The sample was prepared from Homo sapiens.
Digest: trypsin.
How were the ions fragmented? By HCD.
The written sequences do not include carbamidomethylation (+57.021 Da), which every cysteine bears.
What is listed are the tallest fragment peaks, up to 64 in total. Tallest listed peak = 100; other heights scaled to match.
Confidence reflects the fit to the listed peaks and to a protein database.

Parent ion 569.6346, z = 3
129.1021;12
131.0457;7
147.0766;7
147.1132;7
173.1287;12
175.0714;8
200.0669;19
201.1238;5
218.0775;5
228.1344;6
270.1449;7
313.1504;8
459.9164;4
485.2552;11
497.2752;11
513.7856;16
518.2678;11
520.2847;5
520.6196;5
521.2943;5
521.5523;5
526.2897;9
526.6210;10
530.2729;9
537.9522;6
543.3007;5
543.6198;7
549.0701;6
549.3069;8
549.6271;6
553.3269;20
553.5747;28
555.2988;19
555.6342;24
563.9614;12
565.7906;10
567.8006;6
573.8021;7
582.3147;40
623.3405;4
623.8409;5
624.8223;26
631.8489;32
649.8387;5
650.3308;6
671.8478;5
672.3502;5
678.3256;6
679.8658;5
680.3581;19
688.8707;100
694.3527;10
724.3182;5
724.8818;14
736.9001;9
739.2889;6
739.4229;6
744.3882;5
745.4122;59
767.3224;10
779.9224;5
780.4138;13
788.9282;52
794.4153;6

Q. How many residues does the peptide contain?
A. Length: 14 residues.

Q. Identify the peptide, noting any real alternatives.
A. [+43.0058]-SSLNVHMRLHRGEK
Certainty: firm, 99%

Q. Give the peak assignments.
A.
| m/z | ion |
|---|---|
| 129.1021 | y1-H2O |
| 131.0457 | b1 |
| 147.1132 | y1 |
| 173.1287 | internal-SL-CO |
| 200.0669 | b2-H2O |
| 201.1238 | internal-SL |
| 218.0775 | b2 |
| 228.1344 | internal-LN |
| 313.1504 | b3-H2O |
| 497.2752 | y12³⁺ |
| 513.7856 | y8²⁺ |
| 526.2897 | y13³⁺ |
| 526.6210 | y13³⁺+i |
| 563.9614 | precursor-NH3³⁺ |
| 573.8021 | y9-NH3²⁺ |
| 582.3147 | y9²⁺ |
| 623.3405 | y10-NH3²⁺ |
| 623.8409 | y10-NH3²⁺+i |
| 631.8489 | y10²⁺ |
| 679.8658 | y11-H2O²⁺ |
| 680.3581 | y11-NH3²⁺ |
| 688.8707 | y11²⁺ |
| 736.9001 | y12-NH3²⁺ |
| 739.4229 | y6 |
| 745.4122 | y12²⁺ |
| 779.9224 | y13-H2O²⁺ |
| 780.4138 | y13-NH3²⁺ |
| 788.9282 | y13²⁺ |